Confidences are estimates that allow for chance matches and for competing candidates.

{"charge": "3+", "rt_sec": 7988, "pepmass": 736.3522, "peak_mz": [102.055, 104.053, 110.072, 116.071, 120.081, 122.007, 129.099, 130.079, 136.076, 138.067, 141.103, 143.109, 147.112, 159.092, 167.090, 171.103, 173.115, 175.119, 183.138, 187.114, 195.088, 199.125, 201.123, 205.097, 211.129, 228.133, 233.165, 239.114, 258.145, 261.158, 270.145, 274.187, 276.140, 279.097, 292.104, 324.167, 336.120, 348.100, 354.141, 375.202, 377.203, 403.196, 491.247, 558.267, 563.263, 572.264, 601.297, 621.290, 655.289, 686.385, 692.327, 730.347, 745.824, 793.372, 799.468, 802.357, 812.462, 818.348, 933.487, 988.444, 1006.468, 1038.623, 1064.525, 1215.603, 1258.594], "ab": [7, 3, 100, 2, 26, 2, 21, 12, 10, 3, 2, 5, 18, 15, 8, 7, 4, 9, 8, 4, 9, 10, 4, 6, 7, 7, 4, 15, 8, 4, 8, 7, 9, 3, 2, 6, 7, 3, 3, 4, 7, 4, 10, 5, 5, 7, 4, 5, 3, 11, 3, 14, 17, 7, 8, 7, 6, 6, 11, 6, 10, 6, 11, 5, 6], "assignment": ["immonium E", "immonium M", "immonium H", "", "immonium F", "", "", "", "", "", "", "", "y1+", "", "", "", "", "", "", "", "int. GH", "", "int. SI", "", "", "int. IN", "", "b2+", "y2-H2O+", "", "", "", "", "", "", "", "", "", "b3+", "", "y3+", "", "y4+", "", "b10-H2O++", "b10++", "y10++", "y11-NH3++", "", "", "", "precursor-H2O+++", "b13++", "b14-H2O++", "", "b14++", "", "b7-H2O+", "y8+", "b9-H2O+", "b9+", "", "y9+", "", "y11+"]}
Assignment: HTDFFTSIGHMTDLINTEK [confident]
Theoretical neutral mass: 2206.0365 Da
Share of listed intensity explained: 58%
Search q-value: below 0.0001
From protein: Prolyl 4-hydroxylase subunit alpha-1 (P4HA1, P16924)
Organism: Gallus gallus
Precursor neutral mass: 2206.035 Da
Order not shown by the fragments: H1-T2, F4-I8, T12-D13, T17-E18

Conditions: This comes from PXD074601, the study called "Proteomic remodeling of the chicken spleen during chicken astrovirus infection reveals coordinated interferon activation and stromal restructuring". The sample was taken from Gallus gallus. Sample details: strain: specific-pathogen-free White Leghorn; material: spleen; time: 4 days post-infection. The proteins were cleaved with trypsin. Instrument for these spectra: Q Exactive.